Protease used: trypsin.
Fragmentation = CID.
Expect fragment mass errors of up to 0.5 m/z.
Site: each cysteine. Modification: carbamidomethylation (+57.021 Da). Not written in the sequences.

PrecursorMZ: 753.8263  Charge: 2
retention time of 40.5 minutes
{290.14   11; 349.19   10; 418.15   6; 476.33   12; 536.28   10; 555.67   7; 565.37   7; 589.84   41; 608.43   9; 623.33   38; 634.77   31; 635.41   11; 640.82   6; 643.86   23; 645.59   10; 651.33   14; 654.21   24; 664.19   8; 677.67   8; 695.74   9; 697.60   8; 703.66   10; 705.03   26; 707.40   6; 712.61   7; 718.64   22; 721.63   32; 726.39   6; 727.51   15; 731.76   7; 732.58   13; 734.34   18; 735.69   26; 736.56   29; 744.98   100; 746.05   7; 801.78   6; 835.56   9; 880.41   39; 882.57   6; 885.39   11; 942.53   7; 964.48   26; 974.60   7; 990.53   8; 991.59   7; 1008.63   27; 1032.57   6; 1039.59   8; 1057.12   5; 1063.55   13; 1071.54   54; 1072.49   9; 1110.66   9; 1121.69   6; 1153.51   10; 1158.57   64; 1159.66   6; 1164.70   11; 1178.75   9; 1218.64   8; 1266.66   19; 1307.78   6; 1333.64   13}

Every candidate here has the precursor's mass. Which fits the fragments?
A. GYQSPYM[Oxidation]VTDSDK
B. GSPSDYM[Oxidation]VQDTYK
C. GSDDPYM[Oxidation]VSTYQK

Select A (GYQSPYM[Oxidation]VTDSDK). Matching b and y ions: 9 for A, 4 for B and 1 for C.

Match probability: 99%
Assignments: y3 or b3 = 349.19 | b4-H2O = 418.15 | y9²⁺ = 536.28 | y5 = 565.37 | y11²⁺ = 643.86 | y6 = 664.19 | precursor-H2O²⁺ = 744.98 | b8 = 942.53 | y8 = 974.60 | y9 = 1071.54 | y9+i = 1072.49 | y10 = 1158.57 | y10+i = 1159.66